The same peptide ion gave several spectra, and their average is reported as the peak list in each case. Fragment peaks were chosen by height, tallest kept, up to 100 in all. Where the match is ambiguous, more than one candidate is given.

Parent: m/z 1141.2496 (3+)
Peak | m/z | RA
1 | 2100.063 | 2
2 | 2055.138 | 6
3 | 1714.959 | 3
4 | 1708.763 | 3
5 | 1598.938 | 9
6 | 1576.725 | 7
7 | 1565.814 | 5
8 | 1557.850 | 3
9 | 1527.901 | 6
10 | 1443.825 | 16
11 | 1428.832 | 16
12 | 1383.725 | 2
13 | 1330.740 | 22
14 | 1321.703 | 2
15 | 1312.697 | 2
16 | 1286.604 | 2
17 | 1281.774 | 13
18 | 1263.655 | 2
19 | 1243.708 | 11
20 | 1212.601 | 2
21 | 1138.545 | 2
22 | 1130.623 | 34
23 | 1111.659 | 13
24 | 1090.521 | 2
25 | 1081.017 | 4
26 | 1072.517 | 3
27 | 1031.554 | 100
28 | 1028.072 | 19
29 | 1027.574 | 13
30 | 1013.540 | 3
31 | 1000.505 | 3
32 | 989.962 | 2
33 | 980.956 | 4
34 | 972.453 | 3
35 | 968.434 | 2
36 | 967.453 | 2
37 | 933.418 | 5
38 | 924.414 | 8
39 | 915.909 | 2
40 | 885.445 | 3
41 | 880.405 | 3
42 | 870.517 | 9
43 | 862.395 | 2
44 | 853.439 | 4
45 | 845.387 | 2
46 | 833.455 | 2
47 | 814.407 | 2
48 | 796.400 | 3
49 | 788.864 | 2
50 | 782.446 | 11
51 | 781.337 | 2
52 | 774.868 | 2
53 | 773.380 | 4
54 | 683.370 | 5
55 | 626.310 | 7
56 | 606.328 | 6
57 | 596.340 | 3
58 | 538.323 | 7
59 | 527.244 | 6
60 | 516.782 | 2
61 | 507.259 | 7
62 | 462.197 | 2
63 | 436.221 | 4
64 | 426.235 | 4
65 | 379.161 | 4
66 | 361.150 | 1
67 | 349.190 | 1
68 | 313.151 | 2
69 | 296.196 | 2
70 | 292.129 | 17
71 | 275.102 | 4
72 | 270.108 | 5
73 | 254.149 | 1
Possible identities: {"YQSTTEAVQSSSHGIMGTILSLVPTNIVASMAK": 0.99}
Modifications: none; Formula: C147H245N39O50S2; Theoretical neutral mass: 3420.7269 Da; Share of listed intensity explained: 58%; Cleavages seen: 16 of 32; Source protein: Proton/glutamate-aspartate symporter (gltP, P21345); Order taken from the database: Y1-Q2, T4-A7, Q9-I15, M16-T18, P24-T25, N26-I27, M31-K33
Annotation:
349.190  y3 +MAK
436.221  y4 +S
507.259  y5 +A
606.328  y6 +V
833.455  y8 +NI
1031.554  y10 +PT
1130.623  y11 +V
1243.708  y12 +L
1330.740  y13 +S
1443.825  y14 +L
1565.814  y31++
292.129  b2 +YQ
379.161  b3 +S
781.337  b7
880.405  b8 +V
1576.725  b15
788.864  b15++
933.418  b18++ +MGT
989.962  b19++ +I
1013.540  y10-H2O
275.102  b2-NH3
361.150  b3-H2O
462.197  b4-H2O
862.395  b8-H2O
845.387  b16-H2O++
924.414  b18-H2O++
980.956  b19-H2O++
1081.017  b21-H2O++
313.151  PTN internal
426.235  PTNI internal
596.340  PTNIVA internal

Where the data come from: The sample under study is from Escherichia coli. MS/MS fragmentation: HCD.